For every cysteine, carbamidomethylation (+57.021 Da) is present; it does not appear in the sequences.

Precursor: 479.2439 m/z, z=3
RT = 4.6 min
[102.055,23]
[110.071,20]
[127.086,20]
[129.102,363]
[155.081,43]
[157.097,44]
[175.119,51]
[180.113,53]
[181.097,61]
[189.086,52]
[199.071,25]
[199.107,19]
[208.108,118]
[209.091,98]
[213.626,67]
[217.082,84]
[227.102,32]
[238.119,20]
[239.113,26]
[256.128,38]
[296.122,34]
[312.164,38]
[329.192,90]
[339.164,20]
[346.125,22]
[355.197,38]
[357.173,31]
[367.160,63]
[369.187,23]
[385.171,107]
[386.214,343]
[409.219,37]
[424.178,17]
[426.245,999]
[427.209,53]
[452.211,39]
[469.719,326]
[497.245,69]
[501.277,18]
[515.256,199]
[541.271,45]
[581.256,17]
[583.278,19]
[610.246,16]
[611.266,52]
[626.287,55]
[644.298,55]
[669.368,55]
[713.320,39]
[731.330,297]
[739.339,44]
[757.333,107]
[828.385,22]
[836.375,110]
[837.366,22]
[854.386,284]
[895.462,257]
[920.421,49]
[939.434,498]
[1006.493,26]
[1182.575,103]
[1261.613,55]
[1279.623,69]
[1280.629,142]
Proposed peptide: GVPGTEPEKDPGPR
Probability correct: 99%
Next best: none in contention
Mods: none
Chemical formula: C61H98N18O22
Monoisotopic mass: 1434.7103 Da
Error: -0.3 ppm
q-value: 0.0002
Annotated peaks: 102.055: immonium E, 129.102: a2+, 157.097: b2+, 175.119: y1+, 213.626: y4++, 238.119: int. PGT-H2O, 256.128: int. PGT, 312.164: y3-NH3+, 329.192: y3+, 355.197: int. PEK, 367.160: int. DPGP, 385.171: int. PGTE, 409.219: y4-NH3+, 426.245: y4+, 583.278: y11-NH3++, 611.266: int. PGTEPE, 669.368: y6+, 1006.493: y9-H2O+, 1182.575: y11+, 1261.613: b13+, 1279.623: y12+

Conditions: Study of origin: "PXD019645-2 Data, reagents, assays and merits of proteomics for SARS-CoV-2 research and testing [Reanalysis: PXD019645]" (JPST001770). The proteins had been digested by trypsin. The peptides were measured on Orbitrap Fusion Lumos.